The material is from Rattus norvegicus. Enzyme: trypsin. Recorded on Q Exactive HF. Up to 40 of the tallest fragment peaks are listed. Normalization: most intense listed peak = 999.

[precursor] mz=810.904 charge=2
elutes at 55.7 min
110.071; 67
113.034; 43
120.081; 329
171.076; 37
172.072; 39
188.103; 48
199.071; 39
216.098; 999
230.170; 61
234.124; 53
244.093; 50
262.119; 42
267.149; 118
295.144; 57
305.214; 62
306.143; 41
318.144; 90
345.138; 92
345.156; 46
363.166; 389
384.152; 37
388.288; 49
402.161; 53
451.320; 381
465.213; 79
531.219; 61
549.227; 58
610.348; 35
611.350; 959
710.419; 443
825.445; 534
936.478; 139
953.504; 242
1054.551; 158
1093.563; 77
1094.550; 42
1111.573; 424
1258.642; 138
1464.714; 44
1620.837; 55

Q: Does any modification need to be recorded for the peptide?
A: Yes. To report: carbamidomethylation on C10 and a TMTpro tag on K11.

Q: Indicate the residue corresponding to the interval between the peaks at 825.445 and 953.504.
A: The gap is 128.059, which matches glutamine (Q), residue mass 128.059.

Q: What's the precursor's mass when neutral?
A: From (m/z − 1.00728) × 2 we get 1619.793 Da.

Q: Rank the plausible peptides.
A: TNFFGTQDVC[Carbamidomethyl]K[TMTpro] (confident)

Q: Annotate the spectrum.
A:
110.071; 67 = unassigned
113.034; 43 = unassigned
120.081; 329 = imm F
171.076; 37 = unassigned
172.072; 39 = unassigned
188.103; 48 = a2
199.071; 39 = b2-NH3
216.098; 999 = b2
230.170; 61 = unassigned
234.124; 53 = NF-CO internal
244.093; 50 = QD internal
262.119; 42 = NF internal
267.149; 118 = FF-CO internal
295.144; 57 = FF internal
305.214; 62 = cleaved tag
306.143; 41 = FGT internal
318.144; 90 = unassigned
345.138; 92 = TQD internal
345.156; 46 = b3-H2O
363.166; 389 = b3
384.152; 37 = unassigned
388.288; 49 = unassigned
402.161; 53 = GTQD internal
451.320; 381 = y1
465.213; 79 = unassigned
531.219; 61 = unassigned
549.227; 58 = unassigned
610.348; 35 = unassigned
611.350; 959 = y2
710.419; 443 = y3
825.445; 534 = y4
936.478; 139 = y5-NH3
953.504; 242 = y5
1054.551; 158 = y6
1093.563; 77 = y7-H2O
1094.550; 42 = y7-NH3
1111.573; 424 = y7
1258.642; 138 = y8
1464.714; 44 = unassigned
1620.837; 55 = unassigned

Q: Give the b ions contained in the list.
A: b2 and b3.

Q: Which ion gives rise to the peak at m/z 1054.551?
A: Ion y6 is the peak at m/z 1054.551: the last 6 residues (TQDVCK), charge 1+.

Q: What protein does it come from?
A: Carbonyl reductase [NADPH] 1 (Cbr1, P47727), residues 113 to 123 (not unique: other genes encoding it, 1).

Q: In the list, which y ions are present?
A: y1, y2, y3, y4, y5, y6, y7 and y8.